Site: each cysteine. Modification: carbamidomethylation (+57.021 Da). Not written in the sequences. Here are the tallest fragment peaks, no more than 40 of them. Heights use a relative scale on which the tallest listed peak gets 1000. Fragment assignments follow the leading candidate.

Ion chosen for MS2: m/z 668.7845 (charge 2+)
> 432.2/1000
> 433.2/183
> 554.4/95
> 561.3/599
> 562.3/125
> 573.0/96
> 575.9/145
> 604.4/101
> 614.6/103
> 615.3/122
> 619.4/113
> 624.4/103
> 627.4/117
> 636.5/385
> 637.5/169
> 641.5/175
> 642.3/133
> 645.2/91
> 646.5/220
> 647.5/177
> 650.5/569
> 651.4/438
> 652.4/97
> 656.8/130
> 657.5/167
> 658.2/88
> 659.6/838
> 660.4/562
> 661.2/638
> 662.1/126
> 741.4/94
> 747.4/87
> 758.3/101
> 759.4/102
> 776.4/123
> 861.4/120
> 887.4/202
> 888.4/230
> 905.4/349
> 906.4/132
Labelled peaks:
- 432.2: y3
- 561.3: y4
- 660.4: y5
- 747.4: y6
- 861.4: y7
- 575.9: y9 2+
- 619.4: y10 2+
- 776.4: b7
- 905.4: b8
- 758.3: b7-H2O
- 887.4: b8-H2O
- 888.4: b8-NH3
- 659.6: precursor-H2O 2+
- 433.2: y3 13C
- 562.3: y4 13C
- 906.4: b8 13C
Leading candidate: VSECNSVEPCR
Conf.: high
Calculated mass: 1335.5547 Da | Bond coverage: 7 of 10 | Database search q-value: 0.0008

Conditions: Sample conditions: run type: standard; material: synthetic tryptic peptide pool. MS instrument: Orbitrap Fusion ETD | fragmentation: CID. Fragment m/z values are accurate only to about 0.5. Source: synthetic peptides.